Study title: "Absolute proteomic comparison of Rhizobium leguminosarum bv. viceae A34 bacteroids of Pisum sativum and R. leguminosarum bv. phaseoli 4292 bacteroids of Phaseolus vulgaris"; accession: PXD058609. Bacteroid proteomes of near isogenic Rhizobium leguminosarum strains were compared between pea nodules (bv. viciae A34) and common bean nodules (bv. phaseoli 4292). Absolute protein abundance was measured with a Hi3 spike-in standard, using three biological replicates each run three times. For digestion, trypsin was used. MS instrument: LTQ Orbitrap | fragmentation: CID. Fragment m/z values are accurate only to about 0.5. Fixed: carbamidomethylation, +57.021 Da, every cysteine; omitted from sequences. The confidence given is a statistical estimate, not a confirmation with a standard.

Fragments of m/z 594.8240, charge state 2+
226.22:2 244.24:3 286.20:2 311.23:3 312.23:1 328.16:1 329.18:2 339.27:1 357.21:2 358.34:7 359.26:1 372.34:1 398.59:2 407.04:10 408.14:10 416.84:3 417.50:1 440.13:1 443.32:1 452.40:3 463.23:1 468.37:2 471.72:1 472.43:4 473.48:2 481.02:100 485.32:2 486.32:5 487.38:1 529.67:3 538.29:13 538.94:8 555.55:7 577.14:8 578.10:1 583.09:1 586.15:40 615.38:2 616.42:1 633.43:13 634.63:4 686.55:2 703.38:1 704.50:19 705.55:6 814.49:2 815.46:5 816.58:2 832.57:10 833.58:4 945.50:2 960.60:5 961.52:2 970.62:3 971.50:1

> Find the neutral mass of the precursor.
The calculation (m/z − 1.00728) × 2 returns 1187.633 Da.

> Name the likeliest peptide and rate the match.
IDGAQAFKGGPK (confidence 99%)

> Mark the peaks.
[(244.24, "y2"), (286.20, "b3"), (358.34, "y4"), (359.26, "y4 iso1"), (416.84, "y8²⁺"), (452.40, "y9²⁺"), (481.02, "y10²⁺"), (486.32, "y5"), (487.38, "y5 iso1"), (538.29, "b6-H2O"), (586.15, "prec-H2O²⁺"), (615.38, "y6-H2O"), (633.43, "y6"), (704.50, "y7"), (705.55, "y7 iso1"), (815.46, "y8-NH3"), (816.58, "y8-NH3 iso1"), (832.57, "y8"), (833.58, "y8 iso1"), (960.60, "y10"), (961.52, "y10 iso1")]

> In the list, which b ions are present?
b3.

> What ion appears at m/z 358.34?
The m/z 358.34 peak is y4, meaning the last 4 residues (GGPK), charge 1+.

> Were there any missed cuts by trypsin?
1; cleavage was missed after K8.